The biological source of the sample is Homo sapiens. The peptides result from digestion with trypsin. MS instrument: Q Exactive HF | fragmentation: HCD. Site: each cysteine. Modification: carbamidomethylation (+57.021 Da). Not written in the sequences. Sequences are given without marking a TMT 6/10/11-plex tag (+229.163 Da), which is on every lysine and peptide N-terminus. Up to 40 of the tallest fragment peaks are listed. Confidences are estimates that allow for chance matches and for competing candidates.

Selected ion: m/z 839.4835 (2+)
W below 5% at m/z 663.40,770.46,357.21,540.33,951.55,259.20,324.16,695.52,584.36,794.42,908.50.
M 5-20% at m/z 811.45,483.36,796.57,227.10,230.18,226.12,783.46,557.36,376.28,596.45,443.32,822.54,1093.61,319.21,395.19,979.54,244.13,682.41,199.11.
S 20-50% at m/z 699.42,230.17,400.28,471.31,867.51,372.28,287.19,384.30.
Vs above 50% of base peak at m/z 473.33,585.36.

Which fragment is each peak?
376.28,y1
473.33,y2
699.42,y4
770.46,y5
867.51,y6
1093.61,y8
287.19,b1
400.28,b2
471.31,b3
585.36,b4
682.41,b5
811.45,b6
908.50,b7
979.54,b8
584.36,y3-H2O
794.42,b6-NH3
259.20,a1
372.28,a2
443.32,a3
557.36,a4
783.46,a6
951.55,a8
199.11,int PE-CO
227.10,int PE
324.16,int PEP
395.19,int PEPA
230.17,cleaved tag

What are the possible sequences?
GLANPEPAPEPK
Match confidence: 0.99
Lower-ranked matches: none found

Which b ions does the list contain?
b1, b2, b3, b4, b5, b6, b7 and b8.

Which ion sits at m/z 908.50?
m/z 908.50 corresponds to b7, i.e. the first 7 residues (GLANPEP), charge 1+.

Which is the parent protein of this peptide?
Protein transport protein Sec16A (SEC16A, O15027), residues 2253 to 2264.

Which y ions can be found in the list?
y1, y2, y4, y5, y6 and y8.